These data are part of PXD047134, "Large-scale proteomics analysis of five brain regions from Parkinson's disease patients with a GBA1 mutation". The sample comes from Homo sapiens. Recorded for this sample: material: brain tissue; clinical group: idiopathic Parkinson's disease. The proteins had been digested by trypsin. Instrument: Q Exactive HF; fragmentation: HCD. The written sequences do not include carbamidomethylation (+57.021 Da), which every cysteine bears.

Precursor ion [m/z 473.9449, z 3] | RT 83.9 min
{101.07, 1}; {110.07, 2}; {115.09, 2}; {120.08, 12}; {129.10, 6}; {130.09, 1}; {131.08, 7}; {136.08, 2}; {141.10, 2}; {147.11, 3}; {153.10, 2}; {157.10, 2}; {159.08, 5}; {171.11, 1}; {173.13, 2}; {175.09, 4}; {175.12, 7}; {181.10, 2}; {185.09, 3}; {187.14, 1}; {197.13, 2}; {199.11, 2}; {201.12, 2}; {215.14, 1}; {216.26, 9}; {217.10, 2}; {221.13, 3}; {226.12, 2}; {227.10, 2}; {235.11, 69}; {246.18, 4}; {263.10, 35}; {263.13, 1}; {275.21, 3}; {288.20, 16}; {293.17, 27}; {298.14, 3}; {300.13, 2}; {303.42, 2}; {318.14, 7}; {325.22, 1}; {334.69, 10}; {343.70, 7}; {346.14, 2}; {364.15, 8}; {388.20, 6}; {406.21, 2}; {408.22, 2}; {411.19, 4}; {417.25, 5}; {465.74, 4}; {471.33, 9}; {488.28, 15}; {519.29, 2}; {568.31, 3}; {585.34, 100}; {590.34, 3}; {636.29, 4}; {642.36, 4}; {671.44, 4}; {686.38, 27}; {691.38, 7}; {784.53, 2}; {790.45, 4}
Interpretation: PSPEPQISIPVKK (80%)
Assigned peaks: y4 at 471.33, y1-H2O at 129.10, b4 at 411.19, y6 at 671.44, b6 at 636.29, y1 at 147.11, b2 at 185.09, y2 at 275.21, a2 at 157.10, y7 at 784.53, immonium Q at 101.07, y1-NH3 at 130.09